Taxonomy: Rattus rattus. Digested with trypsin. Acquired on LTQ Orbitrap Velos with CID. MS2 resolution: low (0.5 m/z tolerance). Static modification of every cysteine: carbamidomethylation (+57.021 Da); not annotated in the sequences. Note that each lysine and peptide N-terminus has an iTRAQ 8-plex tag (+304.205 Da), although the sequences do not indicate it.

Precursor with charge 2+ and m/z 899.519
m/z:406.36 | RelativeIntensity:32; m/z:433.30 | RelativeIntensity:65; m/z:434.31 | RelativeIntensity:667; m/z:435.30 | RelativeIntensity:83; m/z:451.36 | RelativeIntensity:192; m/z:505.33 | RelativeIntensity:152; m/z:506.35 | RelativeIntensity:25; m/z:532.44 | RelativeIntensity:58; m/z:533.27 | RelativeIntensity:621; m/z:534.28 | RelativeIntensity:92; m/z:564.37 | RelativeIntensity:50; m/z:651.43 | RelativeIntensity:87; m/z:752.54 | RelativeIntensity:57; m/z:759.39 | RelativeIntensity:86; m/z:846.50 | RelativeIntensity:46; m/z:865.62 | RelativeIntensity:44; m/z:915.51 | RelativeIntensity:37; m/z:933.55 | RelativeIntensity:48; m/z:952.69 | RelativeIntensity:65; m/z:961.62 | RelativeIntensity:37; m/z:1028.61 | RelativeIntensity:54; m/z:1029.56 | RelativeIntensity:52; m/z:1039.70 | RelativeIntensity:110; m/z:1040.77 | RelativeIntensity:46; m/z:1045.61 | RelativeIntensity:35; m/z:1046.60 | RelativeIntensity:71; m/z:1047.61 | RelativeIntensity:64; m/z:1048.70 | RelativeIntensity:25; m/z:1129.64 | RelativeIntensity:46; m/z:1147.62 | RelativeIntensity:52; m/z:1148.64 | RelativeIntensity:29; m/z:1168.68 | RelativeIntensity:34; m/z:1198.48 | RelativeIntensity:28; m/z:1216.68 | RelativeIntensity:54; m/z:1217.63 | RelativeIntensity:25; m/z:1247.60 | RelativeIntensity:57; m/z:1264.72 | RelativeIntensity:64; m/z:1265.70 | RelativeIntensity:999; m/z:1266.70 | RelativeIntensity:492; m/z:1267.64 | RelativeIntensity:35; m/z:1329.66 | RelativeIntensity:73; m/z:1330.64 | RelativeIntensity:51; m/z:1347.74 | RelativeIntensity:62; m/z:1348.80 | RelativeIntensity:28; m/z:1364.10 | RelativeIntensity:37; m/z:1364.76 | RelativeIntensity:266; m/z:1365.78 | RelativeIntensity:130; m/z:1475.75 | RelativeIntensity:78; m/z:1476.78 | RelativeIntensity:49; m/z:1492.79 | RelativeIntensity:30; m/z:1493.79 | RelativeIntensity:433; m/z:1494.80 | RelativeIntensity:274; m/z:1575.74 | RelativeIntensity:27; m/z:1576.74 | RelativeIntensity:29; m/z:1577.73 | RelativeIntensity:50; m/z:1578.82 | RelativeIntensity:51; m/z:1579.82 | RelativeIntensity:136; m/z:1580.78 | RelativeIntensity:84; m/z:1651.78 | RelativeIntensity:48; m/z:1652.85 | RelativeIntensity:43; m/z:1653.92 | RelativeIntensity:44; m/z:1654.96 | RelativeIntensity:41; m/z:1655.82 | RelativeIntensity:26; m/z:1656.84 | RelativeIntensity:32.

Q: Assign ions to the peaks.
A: 1265.70 y9, 434.31 b1, 533.27 b2, 1266.70 y9 M+1, 1364.76 y10, 451.36 y1, 505.33 a2, 1365.78 y10 M+1, 1039.70 y7, 534.28 b2 M+1, 651.43 y3, 759.39 b4, 435.30 b1 M+1, 1329.66 b10-H2O, 1046.60 b7, 952.69 y6, 752.54 y4, 1216.68 b9-H2O, 1028.61 b7-H2O, 1147.62 b8, 1330.64 b10-H2O M+1, 564.37 y2, 933.55 b6, 1040.77 y7 M+1, 846.50 b5, 1129.64 b8-H2O, 865.62 y5, 915.51 b6-H2O, 1168.68 y8, 406.36 a1, 1148.64 b8 M+1, 1217.63 b9-H2O M+1

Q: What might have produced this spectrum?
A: EVPESSLTSLK
Confidence: very high, 99%
Could also be: none